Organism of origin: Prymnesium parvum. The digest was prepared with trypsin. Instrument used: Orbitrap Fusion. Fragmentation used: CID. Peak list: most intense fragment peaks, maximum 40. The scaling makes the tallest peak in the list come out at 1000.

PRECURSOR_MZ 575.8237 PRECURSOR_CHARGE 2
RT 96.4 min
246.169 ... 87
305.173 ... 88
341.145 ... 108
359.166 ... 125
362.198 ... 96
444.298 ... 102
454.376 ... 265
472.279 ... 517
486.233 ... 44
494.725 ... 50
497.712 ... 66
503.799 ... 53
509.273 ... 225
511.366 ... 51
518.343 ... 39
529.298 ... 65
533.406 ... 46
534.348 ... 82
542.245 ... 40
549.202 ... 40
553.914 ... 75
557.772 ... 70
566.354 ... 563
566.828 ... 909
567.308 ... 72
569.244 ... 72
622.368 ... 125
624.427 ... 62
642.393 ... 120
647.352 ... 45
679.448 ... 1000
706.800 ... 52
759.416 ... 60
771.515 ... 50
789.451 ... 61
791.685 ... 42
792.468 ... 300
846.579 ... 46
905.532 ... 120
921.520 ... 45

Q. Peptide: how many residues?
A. Its length is 12 residues.

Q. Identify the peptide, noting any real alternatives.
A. SGTLLGIFGSAK
ID confidence: 0.99

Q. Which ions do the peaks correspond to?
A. 305.173 is y3 | 362.198 is y4 | 509.273 is y5 | 622.368 is y6 | 792.468 is y8 | 905.532 is y9 | 503.799 is y10++ | 472.279 is b5 | 529.298 is b6 | 642.393 is b7 | 789.451 is b8 | 566.828 is precursor-H2O++ | 567.308 is precursor-NH3++

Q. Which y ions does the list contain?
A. y3, y4, y5, y6, y8, y9 and y10.

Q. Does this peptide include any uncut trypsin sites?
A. None present.

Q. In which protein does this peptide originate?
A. AMP-dependent synthetase/ligase domain-containing protein (AB1Y20_000427, A0AB34K912), residues 218 to 229.

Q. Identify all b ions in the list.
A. b5, b6, b7 and b8.